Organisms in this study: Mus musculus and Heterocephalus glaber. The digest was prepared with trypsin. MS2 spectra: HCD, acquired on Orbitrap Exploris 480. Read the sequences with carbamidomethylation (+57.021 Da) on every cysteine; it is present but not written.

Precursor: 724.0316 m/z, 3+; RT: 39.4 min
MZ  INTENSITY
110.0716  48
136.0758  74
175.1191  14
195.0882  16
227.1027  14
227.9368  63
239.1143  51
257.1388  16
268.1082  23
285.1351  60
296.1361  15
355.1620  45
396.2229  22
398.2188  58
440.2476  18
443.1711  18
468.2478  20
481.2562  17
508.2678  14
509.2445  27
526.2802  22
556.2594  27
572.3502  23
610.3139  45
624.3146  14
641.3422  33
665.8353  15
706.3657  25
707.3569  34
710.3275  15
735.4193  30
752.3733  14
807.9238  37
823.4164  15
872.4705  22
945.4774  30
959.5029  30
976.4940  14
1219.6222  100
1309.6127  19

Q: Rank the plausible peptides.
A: THGM(ox)LPGLQPYSHYALNVR, confident, 99%

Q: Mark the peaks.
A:
- y1+, 175.1191
- y5+, 572.3502
- y6+, 735.4193
- y7+, 872.4705
- y8+, 959.5029
- y10+, 1219.6222
- y10++, 610.3139
- y14++, 807.9238
- b2+, 239.1143
- b3+, 296.1361
- b4+, 443.1711
- b5+, 556.2594
- b7+, 710.3275
- b8+, 823.4164
- y11-NH3++, 665.8353
- HG internal, 195.0882
- PGLQ internal, 396.2229
- imm(H), 110.0716
- imm(Y), 136.0758

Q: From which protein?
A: Neuronal cell adhesion molecule (Nrcam, Q810U4, Mus musculus), residues 905 to 923.